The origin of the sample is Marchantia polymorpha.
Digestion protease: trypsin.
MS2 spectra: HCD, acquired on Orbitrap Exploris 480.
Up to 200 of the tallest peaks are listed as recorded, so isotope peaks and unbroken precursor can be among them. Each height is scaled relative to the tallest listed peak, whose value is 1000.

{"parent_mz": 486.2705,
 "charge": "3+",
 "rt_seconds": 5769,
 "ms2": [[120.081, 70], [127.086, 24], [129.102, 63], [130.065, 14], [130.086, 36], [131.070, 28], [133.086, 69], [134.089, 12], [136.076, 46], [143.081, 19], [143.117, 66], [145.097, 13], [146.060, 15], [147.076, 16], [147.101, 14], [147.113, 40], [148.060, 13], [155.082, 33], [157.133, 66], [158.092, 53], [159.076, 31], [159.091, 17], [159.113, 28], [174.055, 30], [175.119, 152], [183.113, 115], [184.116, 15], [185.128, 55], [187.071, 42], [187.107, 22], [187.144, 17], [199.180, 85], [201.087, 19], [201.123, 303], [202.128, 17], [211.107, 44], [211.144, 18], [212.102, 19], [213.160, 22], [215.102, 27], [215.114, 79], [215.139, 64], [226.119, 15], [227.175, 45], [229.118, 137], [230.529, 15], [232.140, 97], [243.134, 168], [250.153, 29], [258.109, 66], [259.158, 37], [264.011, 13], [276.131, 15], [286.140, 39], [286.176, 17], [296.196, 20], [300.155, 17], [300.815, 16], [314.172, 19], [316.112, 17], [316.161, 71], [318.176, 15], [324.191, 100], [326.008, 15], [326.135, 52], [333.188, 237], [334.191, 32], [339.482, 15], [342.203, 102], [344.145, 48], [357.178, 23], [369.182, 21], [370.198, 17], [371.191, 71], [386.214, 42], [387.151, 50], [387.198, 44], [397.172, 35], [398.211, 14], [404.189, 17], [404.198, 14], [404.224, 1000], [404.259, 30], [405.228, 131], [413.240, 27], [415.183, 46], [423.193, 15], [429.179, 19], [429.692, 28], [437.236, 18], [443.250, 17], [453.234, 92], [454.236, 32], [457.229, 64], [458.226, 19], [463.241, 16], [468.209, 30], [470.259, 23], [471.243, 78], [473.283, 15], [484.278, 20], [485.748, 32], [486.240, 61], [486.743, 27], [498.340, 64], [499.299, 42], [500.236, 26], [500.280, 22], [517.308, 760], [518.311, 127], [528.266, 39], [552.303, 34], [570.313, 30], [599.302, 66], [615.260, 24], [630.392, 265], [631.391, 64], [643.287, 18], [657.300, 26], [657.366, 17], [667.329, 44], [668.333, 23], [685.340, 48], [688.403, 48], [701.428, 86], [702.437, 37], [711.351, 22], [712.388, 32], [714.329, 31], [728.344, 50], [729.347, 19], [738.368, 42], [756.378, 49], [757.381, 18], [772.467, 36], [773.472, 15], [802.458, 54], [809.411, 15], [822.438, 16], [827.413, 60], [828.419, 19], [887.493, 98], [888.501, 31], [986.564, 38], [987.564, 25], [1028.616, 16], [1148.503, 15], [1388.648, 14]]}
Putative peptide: EVLEVDAALIATGR
P(correct): 0.99
Close rivals: nothing close
Mods: none | Chemical formula: C63H109N17O22 | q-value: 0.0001 | Organism: Marchantia polymorpha | Observed mass: 1455.790 Da
Matched peaks: 143.081 [int(AA)]; 157.133 [int(AL-CO)]; 158.092 [y1-NH3]; 159.076 [int(TG)]; 175.119 [y1]; 185.128 [int(AL)]; 187.071 [int(DA)]; 187.107 [int(VD-CO)]; 199.180 [int(LI-CO)]; 201.123 [a2]; 202.128 [a2+i]; 211.107 [b2-H2O]; 213.160 [int(VL)]; 215.102 [int(VD)]; 215.114 [y2-NH3]; 215.139 [int(LE-CO)]; 227.175 [int(LI)]; 229.118 [b2]; 232.140 [y2]; 243.134 [int(LE)]; 250.153 [y5-H2O(2+)]; 258.109 [int(DAA)]; 259.158 [y5(2+)]; 286.140 [int(VDA)]; 286.176 [int(IAT)]; 316.161 [y3-NH3]; 324.191 [b3-H2O]; 326.135 [int(EVD-H2O)]; 333.188 [y3]; 334.191 [y3+i]; 342.203 [b3]; 344.145 [int(EVD)]; 357.178 [int(VDAA)]; 371.191 [int(DAAL)]; 386.214 [y4-H2O]; 387.198 [y4-NH3]; 404.224 [y4]; 405.228 [y4+i]; 415.183 [int(EVDA)]; 443.250 [a4]; 453.234 [b4-H2O]; 454.236 [b4-H2O+i]; 457.229 [int(LEVD)]; 471.243 [b4]; 499.299 [y5-H2O]; 500.280 [y5-NH3]; 517.308 [y5]; 518.311 [y5+i]; 552.303 [b5-H2O]; 570.313 [b5]; 630.392 [y6]; 631.391 [y6+i]; 667.329 [b6-H2O]; 668.333 [b6-H2O+i]; 685.340 [b6]; 701.428 [y7]; 702.437 [y7+i]; 738.368 [b7-H2O]; 756.378 [b7]; 757.381 [b7+i]; 772.467 [y8]; 773.472 [y8+i]; 827.413 [b8]; 828.419 [b8+i]; 887.493 [y9]; 888.501 [y9+i]; 986.564 [y10]; 987.564 [y10+i]